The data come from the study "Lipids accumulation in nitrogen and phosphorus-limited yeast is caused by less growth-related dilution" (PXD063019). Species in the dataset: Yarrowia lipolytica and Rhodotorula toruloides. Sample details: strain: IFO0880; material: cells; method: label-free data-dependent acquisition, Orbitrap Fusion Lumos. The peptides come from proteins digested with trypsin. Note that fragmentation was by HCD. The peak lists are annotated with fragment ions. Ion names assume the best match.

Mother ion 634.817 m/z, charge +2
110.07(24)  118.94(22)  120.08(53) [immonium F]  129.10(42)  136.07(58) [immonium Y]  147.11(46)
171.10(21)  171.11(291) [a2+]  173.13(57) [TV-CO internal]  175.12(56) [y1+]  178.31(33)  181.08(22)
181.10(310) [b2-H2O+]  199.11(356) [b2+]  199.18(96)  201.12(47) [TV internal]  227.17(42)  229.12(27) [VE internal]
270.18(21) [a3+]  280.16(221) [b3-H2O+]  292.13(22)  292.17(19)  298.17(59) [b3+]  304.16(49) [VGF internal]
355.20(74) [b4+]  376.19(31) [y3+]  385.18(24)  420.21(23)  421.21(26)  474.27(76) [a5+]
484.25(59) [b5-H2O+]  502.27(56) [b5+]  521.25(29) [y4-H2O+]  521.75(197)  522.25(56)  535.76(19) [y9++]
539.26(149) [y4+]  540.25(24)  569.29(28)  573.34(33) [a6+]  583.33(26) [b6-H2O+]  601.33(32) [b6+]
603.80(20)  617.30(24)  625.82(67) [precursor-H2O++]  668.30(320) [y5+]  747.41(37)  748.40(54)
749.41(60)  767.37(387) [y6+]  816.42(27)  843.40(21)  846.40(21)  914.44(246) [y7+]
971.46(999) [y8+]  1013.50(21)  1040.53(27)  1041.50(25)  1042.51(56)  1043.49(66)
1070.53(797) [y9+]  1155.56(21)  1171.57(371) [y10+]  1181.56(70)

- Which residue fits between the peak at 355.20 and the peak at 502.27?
  Taking the difference yields 147.07, in agreement with phenylalanine (F), residue mass 147.07.

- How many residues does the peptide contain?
  The peptide is 11 residues long.

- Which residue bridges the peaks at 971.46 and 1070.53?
  The residue mass of valine (V) is 99.07, which matches the gap of 99.07.

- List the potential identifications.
  PTVGFVEYNSR
P(correct): 99%

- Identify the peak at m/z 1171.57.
  The ion at m/z 1171.57 is y10+, corresponding to the last 10 residues (TVGFVEYNSR), charge 1+.

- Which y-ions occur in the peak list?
  y1, y3, y4, y5, y6, y7, y8, y9 and y10.

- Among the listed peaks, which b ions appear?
  b2, b3, b4, b5 and b6.

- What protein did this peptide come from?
  BY PROTMAP: gi|472582085|gb|EMS19787.1| splicing factor, arginine/serine-rich 4 [Rhodosporidium toruloides NP11] gi|647394323|emb|CDR35552.1| RHTO0S01e01860g1_1 [Rhodosporidium toruloides] (FGENESH: predicted gene_10.269, A0A0K3CQT7, Rhodotorula toruloides), residues 158 to 168 (shared; other genes: 2).